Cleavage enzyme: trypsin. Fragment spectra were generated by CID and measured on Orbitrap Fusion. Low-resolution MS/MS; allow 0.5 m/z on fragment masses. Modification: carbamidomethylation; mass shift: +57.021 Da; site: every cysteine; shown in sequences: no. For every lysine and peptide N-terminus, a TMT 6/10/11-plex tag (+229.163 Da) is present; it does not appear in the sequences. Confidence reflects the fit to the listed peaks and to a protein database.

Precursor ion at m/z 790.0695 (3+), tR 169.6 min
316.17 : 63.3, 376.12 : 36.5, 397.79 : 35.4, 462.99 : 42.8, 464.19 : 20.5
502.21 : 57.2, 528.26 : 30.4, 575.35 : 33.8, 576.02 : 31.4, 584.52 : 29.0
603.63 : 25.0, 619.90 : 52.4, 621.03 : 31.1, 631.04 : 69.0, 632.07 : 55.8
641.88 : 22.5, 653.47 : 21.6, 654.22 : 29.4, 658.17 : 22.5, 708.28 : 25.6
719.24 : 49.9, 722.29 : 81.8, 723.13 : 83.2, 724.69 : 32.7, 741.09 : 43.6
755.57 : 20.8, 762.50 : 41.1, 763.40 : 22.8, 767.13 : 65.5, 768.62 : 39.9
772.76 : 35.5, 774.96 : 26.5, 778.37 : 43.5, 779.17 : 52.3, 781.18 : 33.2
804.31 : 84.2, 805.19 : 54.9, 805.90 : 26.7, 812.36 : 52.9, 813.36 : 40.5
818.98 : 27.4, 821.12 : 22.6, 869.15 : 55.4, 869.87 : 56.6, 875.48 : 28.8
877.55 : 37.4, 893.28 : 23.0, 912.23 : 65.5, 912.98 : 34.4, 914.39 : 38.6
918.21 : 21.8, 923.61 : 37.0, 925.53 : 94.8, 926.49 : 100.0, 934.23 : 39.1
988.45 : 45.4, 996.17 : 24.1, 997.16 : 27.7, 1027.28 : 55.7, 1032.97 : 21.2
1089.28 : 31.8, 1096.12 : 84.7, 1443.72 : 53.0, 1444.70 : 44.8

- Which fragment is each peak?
  - y(2), 316.17
- y(3), 502.21
- y(4), 631.04
- y(6), 875.48
- y(11), 1443.72
- y(11)++, 722.29
- y(12)++, 779.17
- y(15)++, 914.39
- b(4), 654.22
- b(6), 812.36
- b(7), 925.53
- b(13)++, 804.31
- b(14)++, 869.87
- b(15)++, 934.23
- b(16)++, 1027.28
- y(11) isotope, 1444.70

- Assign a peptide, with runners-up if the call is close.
  LPTISALPLEDNLMEWHC, very high, 99%

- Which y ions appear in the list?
  y2, y3, y4, y6, y11, y12 and y15.

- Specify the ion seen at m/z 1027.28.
  m/z 1027.28 is b(16)++: the first 16 residues (LPTISALPLEDNLMEW), charge 2+.

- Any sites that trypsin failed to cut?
  There are none.

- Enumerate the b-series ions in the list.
  b4, b6, b7, b13, b14, b15 and b16.